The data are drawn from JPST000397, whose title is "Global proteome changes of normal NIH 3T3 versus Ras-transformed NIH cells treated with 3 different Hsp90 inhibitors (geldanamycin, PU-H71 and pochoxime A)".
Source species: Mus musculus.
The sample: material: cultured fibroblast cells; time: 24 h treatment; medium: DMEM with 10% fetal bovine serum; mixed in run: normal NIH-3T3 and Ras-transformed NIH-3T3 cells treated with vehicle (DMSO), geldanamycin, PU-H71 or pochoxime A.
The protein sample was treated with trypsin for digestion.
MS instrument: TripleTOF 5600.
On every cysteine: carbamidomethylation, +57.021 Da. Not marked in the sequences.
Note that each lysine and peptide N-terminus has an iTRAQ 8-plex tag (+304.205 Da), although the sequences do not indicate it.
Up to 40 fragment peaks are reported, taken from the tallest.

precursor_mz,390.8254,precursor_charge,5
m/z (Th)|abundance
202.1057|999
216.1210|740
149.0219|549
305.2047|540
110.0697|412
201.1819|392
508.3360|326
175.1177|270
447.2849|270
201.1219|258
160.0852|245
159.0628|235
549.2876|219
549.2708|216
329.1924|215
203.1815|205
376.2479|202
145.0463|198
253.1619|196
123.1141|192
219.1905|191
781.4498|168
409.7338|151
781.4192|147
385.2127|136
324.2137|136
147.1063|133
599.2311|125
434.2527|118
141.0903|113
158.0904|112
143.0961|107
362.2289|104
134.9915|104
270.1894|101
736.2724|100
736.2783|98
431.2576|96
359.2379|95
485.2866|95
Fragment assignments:
508.3360: y(2)
434.2527: b(1)
549.2876: b(2)
409.7338: b(4)(2+)
Rank 1: EDLRLPEGDLGK - very likely
Modified residues: only the fixed ones
Theoretical neutral mass: 1949.1043 Da
Mass error: -7.0 ppm
Matched intensity: 9%
Bond coverage: 4 of 11
Measured neutral mass: 1949.091 Da